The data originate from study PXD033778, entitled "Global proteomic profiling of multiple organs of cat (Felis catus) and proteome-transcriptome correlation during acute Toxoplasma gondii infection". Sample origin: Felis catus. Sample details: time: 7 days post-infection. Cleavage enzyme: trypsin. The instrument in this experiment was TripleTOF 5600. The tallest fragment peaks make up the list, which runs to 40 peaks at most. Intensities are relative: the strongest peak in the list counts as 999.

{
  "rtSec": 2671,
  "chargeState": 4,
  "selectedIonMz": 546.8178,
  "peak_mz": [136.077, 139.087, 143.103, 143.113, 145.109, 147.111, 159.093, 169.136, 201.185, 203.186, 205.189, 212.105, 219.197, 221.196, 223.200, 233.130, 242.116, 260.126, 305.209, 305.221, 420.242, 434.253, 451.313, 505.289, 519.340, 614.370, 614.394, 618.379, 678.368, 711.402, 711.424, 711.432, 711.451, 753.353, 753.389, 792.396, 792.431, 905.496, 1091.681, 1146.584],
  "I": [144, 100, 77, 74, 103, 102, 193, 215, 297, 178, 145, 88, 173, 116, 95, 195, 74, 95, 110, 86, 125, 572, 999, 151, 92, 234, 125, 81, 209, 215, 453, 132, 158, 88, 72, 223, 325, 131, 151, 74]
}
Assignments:
- 451.31: y1 +K[iTRAQ8plex]
- 614.37: y2 +Y
- 711.43: y3 +P
- 434.25: b1 +[iTRAQ8plex]-E
- 678.37: b3 +LM
- 792.43: b4 +N
- 905.50: b5 +L
- 1146.58: b8-H2O
- 519.34: a2
- 136.08: Imm-Y
- 305.21: whole tag
Likeliest peptide: [iTRAQ8plex]-ELMNLTGTIPVPYK[iTRAQ8plex]
Conf.: confident
Formula: C86[13C]14H166N22[15N]2O27S
Theoretical neutral mass: 2183.2485 Da
Error: -2.9 ppm
Intensity explained: 42%
Species: Felis catus